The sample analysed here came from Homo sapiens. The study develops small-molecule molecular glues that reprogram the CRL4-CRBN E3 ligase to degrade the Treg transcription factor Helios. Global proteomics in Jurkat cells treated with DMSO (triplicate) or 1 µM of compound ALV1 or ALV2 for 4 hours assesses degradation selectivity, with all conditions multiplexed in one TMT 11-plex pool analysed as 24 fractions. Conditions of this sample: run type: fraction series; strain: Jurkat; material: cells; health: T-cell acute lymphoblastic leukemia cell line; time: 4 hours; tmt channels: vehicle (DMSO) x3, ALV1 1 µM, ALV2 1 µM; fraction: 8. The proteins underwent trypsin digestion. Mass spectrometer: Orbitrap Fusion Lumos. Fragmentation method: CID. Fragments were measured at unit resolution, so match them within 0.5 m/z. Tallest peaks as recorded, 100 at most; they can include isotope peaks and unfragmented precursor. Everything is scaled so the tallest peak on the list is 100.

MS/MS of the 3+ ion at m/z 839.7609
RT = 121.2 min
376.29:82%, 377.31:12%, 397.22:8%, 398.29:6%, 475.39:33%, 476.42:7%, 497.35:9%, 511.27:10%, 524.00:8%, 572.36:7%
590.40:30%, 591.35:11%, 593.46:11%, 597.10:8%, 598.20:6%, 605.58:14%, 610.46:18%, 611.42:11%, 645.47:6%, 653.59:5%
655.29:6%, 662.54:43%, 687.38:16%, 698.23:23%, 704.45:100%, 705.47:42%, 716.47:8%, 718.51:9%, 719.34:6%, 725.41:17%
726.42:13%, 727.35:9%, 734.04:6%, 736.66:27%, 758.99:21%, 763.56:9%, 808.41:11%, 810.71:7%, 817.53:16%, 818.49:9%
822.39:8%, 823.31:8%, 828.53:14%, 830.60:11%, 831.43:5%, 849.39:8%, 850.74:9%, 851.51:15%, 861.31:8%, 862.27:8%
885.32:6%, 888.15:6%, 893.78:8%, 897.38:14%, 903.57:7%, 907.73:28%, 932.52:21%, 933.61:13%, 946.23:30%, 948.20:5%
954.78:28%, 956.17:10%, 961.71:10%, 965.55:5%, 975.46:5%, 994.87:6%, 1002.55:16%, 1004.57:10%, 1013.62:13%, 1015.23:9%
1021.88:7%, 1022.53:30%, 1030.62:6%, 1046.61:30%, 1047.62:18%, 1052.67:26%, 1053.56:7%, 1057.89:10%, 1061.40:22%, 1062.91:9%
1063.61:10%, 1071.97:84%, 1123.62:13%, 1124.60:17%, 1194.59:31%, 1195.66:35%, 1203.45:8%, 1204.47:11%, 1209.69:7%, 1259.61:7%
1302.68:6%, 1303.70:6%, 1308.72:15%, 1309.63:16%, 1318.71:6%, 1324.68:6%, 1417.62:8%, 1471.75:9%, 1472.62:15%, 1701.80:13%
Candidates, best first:
1) VIAINVDDPDAANYNDINDVK[+229.1629] (confidence 0.99)
Molecular formula: C106[13C]4H174N27[15N]O39
Error: +0.4 ppm
Matched intensity: 58%
Bonds covered: 14 of 20
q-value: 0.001
Species: Homo sapiens
Neutral mass: 2516.261 Da
Fragment ions: 704.45 [y4], 1071.97 [b20(2+)], 376.29 [y1], 662.54 [y9(2+)], 705.47 [y4 iso1], 475.39 [y2], 1194.59 [b12], 590.40 [y3], 1046.61 [y7], 907.73 [b17(2+)], 954.78 [y15(2+)], 736.66 [b14(2+)], 698.23 [y10(2+)], 1061.40 [y17(2+)], 932.52 [y6], 1047.62 [y7 iso1], 610.46 [b6], 725.41 [b7], 817.53 [y5], 687.38 [y4-NH3], 1308.72 [b13], 605.58 [y8(2+)], 897.38 [y14(2+)], 1123.62 [b11], 933.61 [y6 iso1], 377.31 [y1 iso1], 591.35 [y3 iso1], 830.60 [y13-H2O(2+)], 593.46 [b6-NH3], 511.27 [b5], 1471.75 [b14], 818.49 [y5 iso1], 524.00 [y7(2+)], 822.39 [b8-H2O], 397.22 [b4], 476.42 [y2 iso1], 572.36 [y3-H2O], 888.15 [y14-H2O(2+)]